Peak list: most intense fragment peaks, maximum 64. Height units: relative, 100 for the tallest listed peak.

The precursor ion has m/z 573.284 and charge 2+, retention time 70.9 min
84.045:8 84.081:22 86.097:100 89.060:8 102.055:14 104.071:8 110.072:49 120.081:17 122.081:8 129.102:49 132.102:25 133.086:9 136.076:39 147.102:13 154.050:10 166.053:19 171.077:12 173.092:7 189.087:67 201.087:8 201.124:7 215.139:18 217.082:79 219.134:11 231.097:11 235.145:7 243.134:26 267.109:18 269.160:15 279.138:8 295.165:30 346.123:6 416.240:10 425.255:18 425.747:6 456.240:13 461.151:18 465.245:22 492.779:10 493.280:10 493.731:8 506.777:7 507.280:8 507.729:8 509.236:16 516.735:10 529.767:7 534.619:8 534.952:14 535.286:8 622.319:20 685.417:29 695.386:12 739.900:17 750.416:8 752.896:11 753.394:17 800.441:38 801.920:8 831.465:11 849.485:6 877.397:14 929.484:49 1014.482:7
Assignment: SEEDIFRHL, very high
Formula: C50H76N14O17; Monoisotopic mass: 1144.5513 Da; Share of listed intensity explained: 49%; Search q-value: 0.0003; Taxon: Homo sapiens; Order taken from the database: I5-R7
Fragment annotation:
m/z 84.045: imm E-H2O
m/z 86.097: imm L/I
m/z 102.055: imm E
m/z 110.072: imm H
m/z 120.081: imm F
m/z 132.102: y1
m/z 189.087: a2
m/z 217.082: b2
m/z 269.160: y2
m/z 346.123: b3
m/z 456.240: y7-H2O^2
m/z 461.151: b4
m/z 465.245: y7^2
m/z 529.767: y8^2
m/z 685.417: y5
m/z 800.441: y6
m/z 877.397: b7
m/z 929.484: y7

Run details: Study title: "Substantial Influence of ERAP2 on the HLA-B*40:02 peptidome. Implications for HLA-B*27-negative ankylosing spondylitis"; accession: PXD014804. The biological material was derived from Homo sapiens. Sample details: strain: HMy2.C1R transfected with HLA-B*40:02; material: B lymphoblastoid cells; extract: HLA class I-bound peptides (W6/32 immunoaffinity, acid elution). No digest: the peptides were measured without adding a protease. The instrument in this experiment was Q Exactive; ions were fragmented by HCD.